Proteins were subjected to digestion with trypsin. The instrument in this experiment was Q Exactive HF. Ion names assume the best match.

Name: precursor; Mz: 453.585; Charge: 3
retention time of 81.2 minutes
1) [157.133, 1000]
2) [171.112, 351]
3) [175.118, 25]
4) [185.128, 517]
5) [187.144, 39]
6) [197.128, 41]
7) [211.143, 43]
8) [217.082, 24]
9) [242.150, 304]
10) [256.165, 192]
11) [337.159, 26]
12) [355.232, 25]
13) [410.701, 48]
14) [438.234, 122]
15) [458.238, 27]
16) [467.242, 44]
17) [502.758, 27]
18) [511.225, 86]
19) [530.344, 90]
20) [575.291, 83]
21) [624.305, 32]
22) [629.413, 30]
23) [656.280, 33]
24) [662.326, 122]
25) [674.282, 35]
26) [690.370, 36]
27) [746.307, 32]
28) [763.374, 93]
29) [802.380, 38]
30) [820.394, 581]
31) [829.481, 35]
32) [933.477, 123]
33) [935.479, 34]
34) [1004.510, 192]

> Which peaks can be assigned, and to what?
438.234	y4+
575.291	y5+ +H
662.326	y6+ +S
763.374	y7+ +T
820.394	y8+ +G
410.701	y8++
933.477	y9+ +I
467.242	y9++
1004.510	y10+ +A
502.758	y10++
185.128	b2+ +AL
256.165	b3+ +A
355.232	b4+ +V
802.380	y8-H2O+
458.238	y9-H2O++
157.133	a2+
171.112	int AV
242.150	int AVA

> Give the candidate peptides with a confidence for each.
1. ALAVAIGTSHGAYK [very high]

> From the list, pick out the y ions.
y4, y5, y6, y7, y8, y9 and y10.

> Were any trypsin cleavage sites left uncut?
Count: 0.